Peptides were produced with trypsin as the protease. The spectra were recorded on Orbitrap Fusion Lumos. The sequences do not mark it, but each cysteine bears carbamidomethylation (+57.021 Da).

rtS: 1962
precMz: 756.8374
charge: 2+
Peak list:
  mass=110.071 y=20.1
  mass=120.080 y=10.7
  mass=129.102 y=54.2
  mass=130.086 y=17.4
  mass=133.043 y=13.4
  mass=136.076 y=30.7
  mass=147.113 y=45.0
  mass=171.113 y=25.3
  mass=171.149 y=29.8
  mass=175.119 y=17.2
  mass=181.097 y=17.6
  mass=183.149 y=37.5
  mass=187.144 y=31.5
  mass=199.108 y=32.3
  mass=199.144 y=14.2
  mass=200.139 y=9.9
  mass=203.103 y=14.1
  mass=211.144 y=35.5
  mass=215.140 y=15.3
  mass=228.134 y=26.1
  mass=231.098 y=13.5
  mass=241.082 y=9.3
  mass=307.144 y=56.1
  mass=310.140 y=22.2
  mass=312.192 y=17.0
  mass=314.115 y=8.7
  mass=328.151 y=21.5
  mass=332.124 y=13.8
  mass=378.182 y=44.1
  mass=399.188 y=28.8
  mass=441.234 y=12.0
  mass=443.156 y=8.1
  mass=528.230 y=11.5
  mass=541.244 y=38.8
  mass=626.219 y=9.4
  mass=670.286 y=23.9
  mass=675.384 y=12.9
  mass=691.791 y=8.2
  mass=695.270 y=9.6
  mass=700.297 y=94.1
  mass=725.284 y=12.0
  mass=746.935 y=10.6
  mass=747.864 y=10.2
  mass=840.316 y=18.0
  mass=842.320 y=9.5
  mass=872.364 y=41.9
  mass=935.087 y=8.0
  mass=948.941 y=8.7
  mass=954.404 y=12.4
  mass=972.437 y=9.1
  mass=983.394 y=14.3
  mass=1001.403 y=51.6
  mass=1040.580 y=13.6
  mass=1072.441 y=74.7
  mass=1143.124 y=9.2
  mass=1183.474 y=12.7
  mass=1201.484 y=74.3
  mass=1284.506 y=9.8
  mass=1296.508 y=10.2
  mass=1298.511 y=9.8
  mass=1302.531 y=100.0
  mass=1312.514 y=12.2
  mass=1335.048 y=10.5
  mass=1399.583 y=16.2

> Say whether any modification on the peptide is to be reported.
Yes, oxidation on W7.

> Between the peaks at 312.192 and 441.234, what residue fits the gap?
A difference of 129.042 is observed; it matches glutamate (E), residue mass 129.043.

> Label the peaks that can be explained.
y1 147.113; y2 307.144; y3 378.182; y4 541.244; y5 670.286; y6 872.364; y7 1001.403; y8 1072.441; y9 1201.484; y10 1302.531; y11 1399.583; y11 2+ 700.297; b2 211.144; b3 312.192; b4 441.234; b8 972.437; y1-H2O 129.102; y1-NH3 130.086; y7-H2O 983.394; y9-H2O 1183.474; a2 183.149; int(PT-CO) 171.113; int(PT-H2O) 181.097; int(PT) 199.108; int(TE-CO) 203.103; int(TE) 231.098; int(PTE-H2O) 310.140; int(EW(ox)-H2O) 314.115; int(PTE) 328.151; int(EW(ox)) 332.124; int(PTEA) 399.188; int(PTEAE) 528.230; imm C(cam) 133.043; imm Y 136.076

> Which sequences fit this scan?
LPTEAEW(ox)EYACK
Conf.: fairly confident, 90%
Other candidates: none found

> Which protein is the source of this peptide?
Formylglycine-generating enzyme family protein (CTM46_08800, A0A2D3LLQ3), residues 154 to 165 (not unique: other genes encoding it, 12).

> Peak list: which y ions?
y1, y2, y3, y4, y5, y6, y7, y8, y9, y10 and y11.

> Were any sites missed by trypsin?
No missed cleavages.